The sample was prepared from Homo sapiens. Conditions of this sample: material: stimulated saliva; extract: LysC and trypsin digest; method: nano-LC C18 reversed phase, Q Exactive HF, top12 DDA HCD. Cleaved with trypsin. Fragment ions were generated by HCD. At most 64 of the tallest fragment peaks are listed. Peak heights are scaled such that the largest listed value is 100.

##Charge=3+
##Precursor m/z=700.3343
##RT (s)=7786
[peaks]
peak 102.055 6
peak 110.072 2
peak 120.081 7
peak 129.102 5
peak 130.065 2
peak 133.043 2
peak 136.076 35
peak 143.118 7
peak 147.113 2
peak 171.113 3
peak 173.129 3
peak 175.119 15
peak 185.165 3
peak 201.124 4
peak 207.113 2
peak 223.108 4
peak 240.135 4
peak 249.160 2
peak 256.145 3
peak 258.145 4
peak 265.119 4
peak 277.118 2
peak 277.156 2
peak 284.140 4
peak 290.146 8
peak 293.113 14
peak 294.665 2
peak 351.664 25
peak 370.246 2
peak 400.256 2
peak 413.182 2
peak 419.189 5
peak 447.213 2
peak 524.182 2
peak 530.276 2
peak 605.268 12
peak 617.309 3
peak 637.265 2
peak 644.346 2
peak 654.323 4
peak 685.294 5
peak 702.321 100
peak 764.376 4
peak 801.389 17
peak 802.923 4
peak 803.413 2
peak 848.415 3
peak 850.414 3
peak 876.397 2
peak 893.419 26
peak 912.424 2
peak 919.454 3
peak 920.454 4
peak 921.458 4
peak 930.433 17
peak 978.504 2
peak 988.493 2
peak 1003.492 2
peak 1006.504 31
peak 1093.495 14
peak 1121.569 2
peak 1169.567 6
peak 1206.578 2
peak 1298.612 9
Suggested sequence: KQLC(cam)SFEIYEVPWEDR, 70% / KQLC(cam)SFQ(deam)IYEVPWEDR, 20%
The evidence is split between these peptides.
Precursor neutral mass: 2097.981 Da
Peak annotations (first sequence): immonium E (102.055) | b2-H2O++ (120.081) | immonium C(cam) (133.043) | immonium Y (136.076) | y1 (175.119) | b2-NH3 (240.135) | int IY-CO (249.160) | int PW-CO (256.145) | int YE-CO (265.119) | int FE (277.118) | int IY (277.156) | int PW (284.140) | y2 (290.146) | int YE (293.113) | y5++ (351.664) | b3 (370.246) | int PWE (413.182) | y3 (419.189) | b7++ (447.213) | int C(cam)SFE (524.182) | b4 (530.276) | y4 (605.268) | b5 (617.309) | y5-NH3 (685.294) | y5 (702.321) | b6 (764.376) | y6 (801.389) | b7-NH3 (876.397) | b7 (893.419) | y7-H2O (912.424) | y7 (930.433) | a8 (978.504) | b8-H2O (988.493) | b8 (1006.504) | y8 (1093.495) | b9 (1169.567) | y9 (1206.578) | b10 (1298.612)